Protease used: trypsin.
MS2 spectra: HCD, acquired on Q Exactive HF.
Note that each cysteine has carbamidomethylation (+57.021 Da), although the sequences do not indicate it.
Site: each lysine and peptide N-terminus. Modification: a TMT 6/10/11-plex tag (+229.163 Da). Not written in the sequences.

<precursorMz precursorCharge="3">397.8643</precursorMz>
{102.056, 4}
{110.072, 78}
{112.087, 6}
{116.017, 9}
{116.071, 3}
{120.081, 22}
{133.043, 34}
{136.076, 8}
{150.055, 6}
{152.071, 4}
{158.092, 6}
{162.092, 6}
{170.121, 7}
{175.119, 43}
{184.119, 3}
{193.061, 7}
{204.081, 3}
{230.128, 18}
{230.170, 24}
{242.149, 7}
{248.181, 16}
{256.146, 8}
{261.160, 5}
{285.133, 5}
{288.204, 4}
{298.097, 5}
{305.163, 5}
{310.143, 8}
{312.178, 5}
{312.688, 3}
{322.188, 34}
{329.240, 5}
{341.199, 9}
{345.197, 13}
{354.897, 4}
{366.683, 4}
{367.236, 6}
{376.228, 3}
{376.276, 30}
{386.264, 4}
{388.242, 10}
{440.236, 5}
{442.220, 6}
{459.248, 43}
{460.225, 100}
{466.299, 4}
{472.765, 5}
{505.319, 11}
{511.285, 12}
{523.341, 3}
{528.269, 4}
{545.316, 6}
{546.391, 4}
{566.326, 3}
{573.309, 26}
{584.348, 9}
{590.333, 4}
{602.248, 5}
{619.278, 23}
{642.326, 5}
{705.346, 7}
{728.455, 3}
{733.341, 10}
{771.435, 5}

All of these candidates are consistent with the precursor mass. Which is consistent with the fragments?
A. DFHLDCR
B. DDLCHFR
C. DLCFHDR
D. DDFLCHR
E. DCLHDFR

Option: B; peptide: DDLCHFR. b and y ions matched in the spectrum: 2 for A, 11 for B, 2 for C, 5 for D and 3 for E.

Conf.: very high
Annotation: 460.225 = b2, 110.072 = Imm-H, 459.248 = y3, 175.119 = y1, 322.188 = y2, 133.043 = Imm-C(cam), 573.309 = b3, 230.170 = cleaved tag, 619.278 = y4, 120.081 = Imm-F, 230.128 = y3^2, 345.197 = b1, 733.341 = b4, 310.143 = y4^2, 705.346 = a4, 158.092 = y1-NH3, 112.087 = Imm-R-NH3, 545.316 = a3, 305.163 = y2-NH3, 602.248 = y4-NH3, 298.097 = int CH, 285.133 = int HF, 366.683 = y5^2